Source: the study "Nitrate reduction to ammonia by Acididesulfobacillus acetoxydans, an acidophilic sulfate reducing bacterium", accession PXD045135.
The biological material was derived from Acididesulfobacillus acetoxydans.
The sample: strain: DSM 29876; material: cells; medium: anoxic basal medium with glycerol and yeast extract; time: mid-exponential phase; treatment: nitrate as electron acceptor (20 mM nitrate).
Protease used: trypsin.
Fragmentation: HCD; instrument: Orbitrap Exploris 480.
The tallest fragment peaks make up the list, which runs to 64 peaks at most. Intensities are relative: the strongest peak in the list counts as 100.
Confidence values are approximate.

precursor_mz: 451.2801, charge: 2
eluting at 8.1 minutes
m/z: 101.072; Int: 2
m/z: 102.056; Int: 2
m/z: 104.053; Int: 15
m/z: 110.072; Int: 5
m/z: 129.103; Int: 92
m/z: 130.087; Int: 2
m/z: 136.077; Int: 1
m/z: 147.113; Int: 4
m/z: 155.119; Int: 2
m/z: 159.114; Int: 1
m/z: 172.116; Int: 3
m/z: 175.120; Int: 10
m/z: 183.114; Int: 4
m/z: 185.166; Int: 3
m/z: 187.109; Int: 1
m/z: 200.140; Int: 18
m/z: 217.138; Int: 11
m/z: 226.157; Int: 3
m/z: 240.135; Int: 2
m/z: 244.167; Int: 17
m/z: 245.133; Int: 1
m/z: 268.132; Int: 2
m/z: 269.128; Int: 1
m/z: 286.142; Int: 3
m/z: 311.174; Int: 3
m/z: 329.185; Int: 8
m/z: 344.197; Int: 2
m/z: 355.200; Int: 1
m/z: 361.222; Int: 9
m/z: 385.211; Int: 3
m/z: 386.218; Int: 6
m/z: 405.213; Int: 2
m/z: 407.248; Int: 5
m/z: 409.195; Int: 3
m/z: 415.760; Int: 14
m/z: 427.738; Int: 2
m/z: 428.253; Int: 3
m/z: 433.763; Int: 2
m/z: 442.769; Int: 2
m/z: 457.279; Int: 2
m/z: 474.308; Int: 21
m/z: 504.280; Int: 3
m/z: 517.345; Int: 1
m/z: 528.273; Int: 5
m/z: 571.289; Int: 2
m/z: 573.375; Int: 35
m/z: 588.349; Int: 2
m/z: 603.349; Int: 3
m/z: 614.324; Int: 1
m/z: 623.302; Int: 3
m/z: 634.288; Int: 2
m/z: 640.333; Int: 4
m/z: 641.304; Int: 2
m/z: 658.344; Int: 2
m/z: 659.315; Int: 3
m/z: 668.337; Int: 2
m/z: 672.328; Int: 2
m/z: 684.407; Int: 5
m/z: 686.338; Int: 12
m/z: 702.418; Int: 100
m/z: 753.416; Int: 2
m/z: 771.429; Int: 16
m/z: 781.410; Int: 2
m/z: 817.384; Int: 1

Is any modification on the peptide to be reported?
No, there is none to report.

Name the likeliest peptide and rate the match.
1) AKEVLSVR (99%)

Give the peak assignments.
102.056 [Imm-E], 159.114 [int(SV-CO)], 175.120 [y1], 183.114 [b2-NH3], 187.109 [int(SV)], 200.140 [b2], 311.174 [b3-H2O], 329.185 [b3], 344.197 [y3-NH3], 361.222 [y3], 407.248 [y7-NH3++], 415.760 [y7++], 428.253 [b4], 442.769 [precursor-NH3++], 457.279 [y4-NH3], 474.308 [y4], 573.375 [y5], 684.407 [y6-H2O], 702.418 [y6]

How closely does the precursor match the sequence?
Against the calculated m/z of 451.2769, the error is +7.1 ppm.